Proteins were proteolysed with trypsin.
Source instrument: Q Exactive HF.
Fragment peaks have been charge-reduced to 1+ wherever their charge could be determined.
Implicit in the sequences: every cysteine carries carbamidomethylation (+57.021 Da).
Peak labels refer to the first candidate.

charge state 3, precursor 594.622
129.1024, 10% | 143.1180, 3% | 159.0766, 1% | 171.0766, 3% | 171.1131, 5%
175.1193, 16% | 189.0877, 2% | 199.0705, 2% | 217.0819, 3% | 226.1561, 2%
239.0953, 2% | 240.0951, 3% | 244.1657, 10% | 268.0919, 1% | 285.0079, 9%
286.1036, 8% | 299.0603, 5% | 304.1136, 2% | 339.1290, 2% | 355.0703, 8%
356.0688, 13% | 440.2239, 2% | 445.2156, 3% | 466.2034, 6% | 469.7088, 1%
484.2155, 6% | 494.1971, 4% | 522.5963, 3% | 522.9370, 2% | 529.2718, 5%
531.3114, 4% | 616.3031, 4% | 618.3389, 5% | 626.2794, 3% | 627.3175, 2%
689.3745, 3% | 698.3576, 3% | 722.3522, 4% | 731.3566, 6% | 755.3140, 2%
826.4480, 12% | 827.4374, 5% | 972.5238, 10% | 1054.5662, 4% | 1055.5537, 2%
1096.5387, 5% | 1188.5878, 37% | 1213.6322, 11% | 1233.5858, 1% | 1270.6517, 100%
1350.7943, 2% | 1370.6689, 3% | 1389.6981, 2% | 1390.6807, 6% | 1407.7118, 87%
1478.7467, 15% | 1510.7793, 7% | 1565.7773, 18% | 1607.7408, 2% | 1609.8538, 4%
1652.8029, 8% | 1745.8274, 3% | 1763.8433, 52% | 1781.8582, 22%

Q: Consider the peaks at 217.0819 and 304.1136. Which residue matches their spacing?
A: The spacing of 87.0317 matches serine (S), whose residue mass is 87.0320.

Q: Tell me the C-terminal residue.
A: That is arginine (R).

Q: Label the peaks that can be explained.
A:
m/z 159.0766: SA internal
m/z 175.1193: y(1)
m/z 189.0877: a(2)
m/z 199.0705: b(2)-H2O
m/z 217.0819: b(2)
m/z 286.1036: b(3)-H2O
m/z 304.1136: b(3)
m/z 469.7088: b(10)-H2O²⁺
m/z 494.1971: b(5)-H2O
m/z 522.5963: y(16)³⁺
m/z 529.2718: y(5)
m/z 616.3031: y(6)
m/z 627.3175: y(13)-NH3²⁺
m/z 731.3566: y(15)-NH3²⁺
m/z 826.4480: y(8)
m/z 1213.6322: y(12)
m/z 1270.6517: y(13)
m/z 1389.6981: y(14)-H2O
m/z 1390.6807: y(14)-NH3
m/z 1407.7118: y(14)
m/z 1478.7467: y(15)
m/z 1565.7773: y(16)
m/z 1607.7408: b(17)
m/z 1652.8029: y(17)
m/z 1781.8582: precursor

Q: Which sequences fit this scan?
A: ESSAHGGSSRPISPAADR
Match confidence: very strong